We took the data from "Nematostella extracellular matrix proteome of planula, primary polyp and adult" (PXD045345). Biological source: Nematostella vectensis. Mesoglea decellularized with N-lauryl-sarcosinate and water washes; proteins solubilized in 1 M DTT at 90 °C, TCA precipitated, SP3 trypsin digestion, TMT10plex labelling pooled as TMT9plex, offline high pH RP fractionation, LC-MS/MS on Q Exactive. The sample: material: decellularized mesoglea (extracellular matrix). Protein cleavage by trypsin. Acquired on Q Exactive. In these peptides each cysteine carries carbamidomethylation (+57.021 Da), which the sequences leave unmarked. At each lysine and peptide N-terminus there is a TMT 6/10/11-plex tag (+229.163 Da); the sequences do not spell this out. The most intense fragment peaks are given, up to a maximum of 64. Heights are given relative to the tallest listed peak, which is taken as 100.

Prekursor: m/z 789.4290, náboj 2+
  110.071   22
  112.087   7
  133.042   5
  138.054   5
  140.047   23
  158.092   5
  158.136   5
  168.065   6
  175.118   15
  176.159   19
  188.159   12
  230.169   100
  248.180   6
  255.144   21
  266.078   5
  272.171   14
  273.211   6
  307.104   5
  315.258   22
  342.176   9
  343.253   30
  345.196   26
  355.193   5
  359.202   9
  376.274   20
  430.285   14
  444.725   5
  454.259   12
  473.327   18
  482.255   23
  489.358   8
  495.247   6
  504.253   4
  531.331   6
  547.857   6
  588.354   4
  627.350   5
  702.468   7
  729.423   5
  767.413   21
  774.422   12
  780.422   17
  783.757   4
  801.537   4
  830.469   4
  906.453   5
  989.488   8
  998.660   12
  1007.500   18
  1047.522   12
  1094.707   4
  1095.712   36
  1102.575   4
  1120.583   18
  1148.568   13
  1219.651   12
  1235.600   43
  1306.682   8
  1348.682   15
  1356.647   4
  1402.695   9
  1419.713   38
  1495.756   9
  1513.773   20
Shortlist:
1. LSTGCTGTLVSPR, probability 99%
Modifications: only the fixed ones
Formula: C63[13C]4H117N18[15N]O22S
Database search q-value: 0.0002
Protein: Peptidase S1 domain-containing protein (NEMVEDRAFT_v1g83199, A7RJ15)
Stretches of unproven order: none
Peaks accounted for:
y1 175.12
y2 272.17
y3 359.20
y7 729.42
y8 830.47
y10 1047.52
y11 1148.57
y12 1235.60
b1 343.25
b2 430.29
b3 531.33
b4 588.35
b7 906.45
b8 1007.50
b9 1120.58
b10 1219.65
b11 1306.68
y1-NH3 158.09
y2-NH3 255.14
y3-NH3 342.18
b8-H2O 989.49
b9-H2O 1102.58
a1 315.26
p-H2O²⁺ 780.42
imm. R-NH3 112.09
imm. C(cam) 133.04
tag ion 230.17